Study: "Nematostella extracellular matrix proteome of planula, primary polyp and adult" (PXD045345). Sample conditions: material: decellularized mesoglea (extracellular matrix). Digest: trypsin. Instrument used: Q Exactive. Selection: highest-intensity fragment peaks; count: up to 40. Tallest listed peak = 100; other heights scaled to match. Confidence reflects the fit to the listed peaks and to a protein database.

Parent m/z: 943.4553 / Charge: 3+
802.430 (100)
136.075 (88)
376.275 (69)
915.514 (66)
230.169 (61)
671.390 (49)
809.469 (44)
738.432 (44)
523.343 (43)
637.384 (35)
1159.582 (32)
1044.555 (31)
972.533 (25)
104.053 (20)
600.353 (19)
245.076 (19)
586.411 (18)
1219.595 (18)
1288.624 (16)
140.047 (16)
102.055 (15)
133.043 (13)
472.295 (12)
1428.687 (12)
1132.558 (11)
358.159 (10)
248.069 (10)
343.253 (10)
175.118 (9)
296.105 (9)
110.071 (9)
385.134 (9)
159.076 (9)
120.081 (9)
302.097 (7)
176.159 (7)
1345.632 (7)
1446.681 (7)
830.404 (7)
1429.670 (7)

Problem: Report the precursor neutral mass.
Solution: From (m/z − 1.00728) × 3 we get 2827.344 Da.

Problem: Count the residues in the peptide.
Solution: 20 residues.

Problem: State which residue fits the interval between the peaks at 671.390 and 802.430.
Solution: A residue mass of 131.040, that of methionine (M), matches the observed gap of 131.040.

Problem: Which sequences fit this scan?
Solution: (tmt)-IEQAMIEDEGTYSC(cam)YATNFK(tmt), 0.99

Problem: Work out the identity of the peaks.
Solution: E immonium = 102.055, M immonium = 104.053, F immonium = 120.081, C(cam) immonium = 133.043, Y immonium = 136.075, GT internal = 159.076, tag ion = 230.169, ED internal = 245.076, SC(cam) internal = 248.069, DEG internal = 302.097, b1 = 343.253, IED internal = 358.159, y1 = 376.275, b2 = 472.295, y2 = 523.343, b3 = 600.353, y3 = 637.384, b4 = 671.390, y4 = 738.432, b5 = 802.430, y5 = 809.469, b6 = 915.514, y6 = 972.533, b7 = 1044.555, y7 = 1132.558, b8 = 1159.582, y8 = 1219.595, b9 = 1288.624, b11-18 = 1428.687, b11-17 = 1429.670, b11 = 1446.681

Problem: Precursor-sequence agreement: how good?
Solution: A theoretical m/z of 943.4556 puts the error at -0.3 ppm.

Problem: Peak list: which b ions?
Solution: b1, b2, b3, b4, b5, b6, b7, b8, b9 and b11.

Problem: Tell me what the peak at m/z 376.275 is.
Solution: At m/z 376.275: y1, corresponding to the last residue (K), charge 1+.

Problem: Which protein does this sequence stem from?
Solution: Ig-like domain-containing protein (NEMVEDRAFT_v1g6574, A7T5N3), residues 58 to 77.